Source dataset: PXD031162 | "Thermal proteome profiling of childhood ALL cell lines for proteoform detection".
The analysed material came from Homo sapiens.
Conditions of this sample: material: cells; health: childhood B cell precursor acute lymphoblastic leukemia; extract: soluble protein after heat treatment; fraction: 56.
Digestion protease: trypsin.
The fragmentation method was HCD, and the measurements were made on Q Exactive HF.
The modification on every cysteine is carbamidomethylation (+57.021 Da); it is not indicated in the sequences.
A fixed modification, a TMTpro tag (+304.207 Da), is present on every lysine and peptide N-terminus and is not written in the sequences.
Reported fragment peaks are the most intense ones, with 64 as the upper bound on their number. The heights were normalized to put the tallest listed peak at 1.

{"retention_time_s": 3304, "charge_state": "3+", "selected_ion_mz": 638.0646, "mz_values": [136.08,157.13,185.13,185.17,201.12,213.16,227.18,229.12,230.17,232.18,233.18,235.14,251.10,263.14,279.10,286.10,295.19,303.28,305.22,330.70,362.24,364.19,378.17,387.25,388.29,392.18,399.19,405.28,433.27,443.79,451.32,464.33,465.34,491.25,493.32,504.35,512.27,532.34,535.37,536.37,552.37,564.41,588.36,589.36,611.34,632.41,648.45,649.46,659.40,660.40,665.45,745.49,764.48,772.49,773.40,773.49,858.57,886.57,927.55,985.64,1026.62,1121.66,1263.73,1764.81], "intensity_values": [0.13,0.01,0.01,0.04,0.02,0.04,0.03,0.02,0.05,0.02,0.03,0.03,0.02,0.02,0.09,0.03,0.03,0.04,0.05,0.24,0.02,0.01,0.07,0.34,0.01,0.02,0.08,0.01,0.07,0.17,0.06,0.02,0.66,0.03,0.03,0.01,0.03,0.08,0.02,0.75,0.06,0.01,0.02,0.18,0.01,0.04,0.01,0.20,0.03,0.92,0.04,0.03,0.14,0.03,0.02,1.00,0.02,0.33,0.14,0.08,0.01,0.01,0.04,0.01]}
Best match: GAVGALLVFDLTK 0.99
Mods: only the fixed ones; Precursor mass error: +1.5 ppm; Explained intensity: 49%; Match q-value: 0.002; Protein: Ras-related protein Rab-25 (RAB25, P57735); Measured neutral mass: 1911.172 Da
Fragment assignments: 451.32 is y1, 552.37 is y2, 665.45 is y3, 927.55 is y5, 1026.62 is y6, 362.24 is b1, 433.27 is b2, 532.34 is b3, 589.36 is b4, 660.40 is b5, 773.49 is b6, 886.57 is b7, 985.64 is b8, 405.28 is a2, 504.35 is a3, 632.41 is a5, 745.49 is a6, 858.57 is a7, 157.13 is int(AL-28), 185.13 is int(AL), 185.17 is int(LV-28), 201.12 is int(DL-28), 213.16 is int(LV), 227.18 is int(LL), 229.12 is int(DL), 305.22 is intact tag